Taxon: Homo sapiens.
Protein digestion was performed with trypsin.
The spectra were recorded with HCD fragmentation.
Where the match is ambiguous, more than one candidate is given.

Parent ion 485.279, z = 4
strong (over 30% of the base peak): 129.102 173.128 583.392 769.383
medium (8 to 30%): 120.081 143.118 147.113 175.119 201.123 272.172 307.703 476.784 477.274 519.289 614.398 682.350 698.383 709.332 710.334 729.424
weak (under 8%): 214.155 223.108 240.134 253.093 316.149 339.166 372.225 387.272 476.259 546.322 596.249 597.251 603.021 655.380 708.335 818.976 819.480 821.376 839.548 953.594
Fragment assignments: 175.12 = y1 +R, 387.27 = y3 +VL, 583.39 = y5 +PV, 839.55 = y7 +QK, 953.59 = y8 +N, 655.38 = y11^2 +ENI, 818.98 = y14^2 +AQK, 546.32 = y14^3, 603.02 = y16^3 +GI, 819.48 = y14^2+i
Proposed peptides: {"MGIAQKENINQKPVVLR": "probable, 90%"}
Modified residues: none
Chemical formula: C84H148N26O24S
Calculated mass: 1937.0881 Da
Matched intensity: 14%
Protein match: DnaJ homolog subfamily C member 13 (DNAJC13, O75165)
Protein's organism: Homo sapiens
Order taken from the database: G2-I3, A4-K6, E7-I9, Q11-K12, P13-V14, V15-L16